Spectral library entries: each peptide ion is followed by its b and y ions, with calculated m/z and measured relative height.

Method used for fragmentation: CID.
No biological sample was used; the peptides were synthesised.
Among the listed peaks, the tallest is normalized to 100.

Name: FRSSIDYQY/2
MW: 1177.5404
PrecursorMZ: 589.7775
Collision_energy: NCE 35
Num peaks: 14
182.081 12 y1
304.177 6 b2
310.140 13 y2
391.209 1 b3
435.211 27 b7++
473.203 11 y3
478.241 6 b4
499.241 100 b8++
591.325 1 b5
701.314 1 y5
706.352 37 b6
869.415 43 b7
875.378 5 y7
997.474 61 b8

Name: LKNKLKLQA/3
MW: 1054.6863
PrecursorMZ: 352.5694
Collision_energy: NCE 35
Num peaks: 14
242.186 28 b2
242.666 6 b4++
286.692 17 y5++
299.208 22 b5++
331.198 33 y3
363.255 6 b6++
407.761 44 y7++
419.797 17 b7++
459.293 17 y4
471.808 78 y8++
483.827 100 b8++
484.324 72 b4
572.377 11 y5
725.503 6 b6

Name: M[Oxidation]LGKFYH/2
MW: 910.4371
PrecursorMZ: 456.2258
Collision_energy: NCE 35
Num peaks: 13
156.077 44 y1
261.127 24 b2
297.159 3 b5++
318.148 8 b3
319.140 11 y2
378.691 6 b6++
382.708 8 y6++
466.208 19 y3
593.312 6 b5
594.303 15 y4
651.325 100 y5
756.375 54 b6
764.409 11 y6

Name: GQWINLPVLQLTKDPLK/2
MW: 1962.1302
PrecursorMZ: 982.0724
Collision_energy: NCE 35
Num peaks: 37
357.250 36 y3
372.167 52 b3
472.277 26 y4
485.251 69 b4
528.327 1 y9++
577.861 2 y10++
599.294 22 b5
600.372 6 y5
626.387 1 y11++
682.929 3 y12++
701.419 2 y6
712.378 3 b6
739.951 44 y13++
746.438 2 b13++
796.493 19 y14++
803.951 4 b14++
809.430 3 b7
814.503 4 y7
852.478 8 b15++
889.532 46 y15++
908.499 21 b8
909.020 19 b16++
942.562 6 y8
953.562 13 y16++
1021.583 3 b9
1055.646 2 y9
1149.641 14 b10
1154.714 2 y10
1251.767 1 y11
1364.851 3 y12
1478.894 100 y13
1491.868 25 b13
1591.978 15 y14
1606.895 29 b14
1703.948 2 b15
1778.057 3 y15
1817.032 3 b16

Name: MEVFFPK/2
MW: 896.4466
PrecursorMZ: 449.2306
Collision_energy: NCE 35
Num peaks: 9
244.166 8 y2
261.090 52 b2
360.159 12 b3
391.234 6 y3
507.227 2 b4
538.302 28 y4
637.371 100 y5
654.296 3 b5
766.413 31 y6

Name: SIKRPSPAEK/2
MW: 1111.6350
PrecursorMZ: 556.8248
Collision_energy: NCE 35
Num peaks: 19
201.123 4 b2
276.155 8 y2
347.193 4 y3
383.732 6 b7++
392.719 4 y7++
419.251 8 b8++
444.245 21 y4
456.767 35 y8++
483.772 60 b9++
485.319 29 b4
513.309 6 y9++
531.277 4 y5
628.330 27 y6
669.404 15 b6
766.457 23 b7
784.431 17 y7
837.494 42 b8
912.526 19 y8
966.537 100 b9

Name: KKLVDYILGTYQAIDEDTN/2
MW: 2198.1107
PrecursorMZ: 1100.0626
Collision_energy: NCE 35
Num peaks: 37
370.281 3 b3
469.350 8 b4
478.178 4 y4
566.342 2 b10++
584.377 32 b5
593.205 11 y5
647.874 2 b11++
706.289 8 y6
711.903 5 b12++
747.440 25 b6
777.326 13 y7
803.964 21 b14++
860.524 68 b7
861.477 74 b15++
905.385 16 y8
925.999 29 b16++
973.608 100 b8
983.512 96 b17++
1030.630 20 b9
1034.036 71 b18++
1036.015 8 y18++
1068.448 38 y9
1131.677 35 b10
1169.496 3 y10
1226.517 31 y11
1294.741 25 b11
1339.601 30 y12
1422.799 26 b12
1452.685 8 y13
1493.836 18 b13
1606.920 44 b14
1615.749 15 y14
1721.947 15 b15
1730.776 3 y15
1850.990 1 b16
1942.928 2 y17
1966.017 1 b17

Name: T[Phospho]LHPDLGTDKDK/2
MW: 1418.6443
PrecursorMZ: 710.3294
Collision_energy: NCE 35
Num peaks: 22
262.140 6 y2
295.105 1 b2
390.235 13 y3
432.164 39 b3
458.202 1 b8++
494.751 2 y9++
505.262 1 y4
563.280 92 y10++
579.763 2 b10++
606.309 2 y5
619.822 57 y11++
637.277 9 b11++
644.244 41 b5
757.328 1 b6
776.415 48 y7
891.442 2 y8
915.397 1 b8
988.495 100 y9
1030.424 11 b9
1125.553 3 y10
1158.519 4 b10
1273.546 4 b11